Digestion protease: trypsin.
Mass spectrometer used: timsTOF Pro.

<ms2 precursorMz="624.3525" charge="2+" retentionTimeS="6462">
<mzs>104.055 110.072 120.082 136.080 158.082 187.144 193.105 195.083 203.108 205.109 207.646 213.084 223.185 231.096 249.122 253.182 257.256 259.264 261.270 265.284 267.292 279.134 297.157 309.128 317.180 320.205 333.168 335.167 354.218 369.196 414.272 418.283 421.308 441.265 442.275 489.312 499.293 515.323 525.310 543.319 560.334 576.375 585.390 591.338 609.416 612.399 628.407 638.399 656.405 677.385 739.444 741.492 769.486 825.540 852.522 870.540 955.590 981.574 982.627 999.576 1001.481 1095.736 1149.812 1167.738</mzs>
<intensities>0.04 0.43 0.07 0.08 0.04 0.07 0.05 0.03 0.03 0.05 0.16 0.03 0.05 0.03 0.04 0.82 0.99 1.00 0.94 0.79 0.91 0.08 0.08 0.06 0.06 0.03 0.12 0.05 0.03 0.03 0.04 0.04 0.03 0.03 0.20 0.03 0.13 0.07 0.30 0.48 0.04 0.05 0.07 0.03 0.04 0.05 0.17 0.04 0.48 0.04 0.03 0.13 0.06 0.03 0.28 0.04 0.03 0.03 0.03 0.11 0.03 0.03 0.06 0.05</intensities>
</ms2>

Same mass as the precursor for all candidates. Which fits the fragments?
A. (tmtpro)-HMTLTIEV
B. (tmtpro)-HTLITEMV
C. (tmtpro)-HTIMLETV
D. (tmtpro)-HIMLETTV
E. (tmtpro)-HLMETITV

(tmtpro)-HTLITEMV, candidate B. Totals of matched b and y ions: 1 for A, 7 for B, 3 for C, 1 for D and 1 for E.

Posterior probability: 98%
What each peak is:
104.06	immonium M
110.07	immonium H
249.12	y2
414.27	a1
442.28	b1
515.32	a2
525.31	b2-H2O
543.32	b2
628.41	a3
638.40	b3-H2O
656.41	b3
741.49	a4
769.49	b4
852.52	b5-H2O
870.54	b5
981.57	b6-H2O
999.58	b6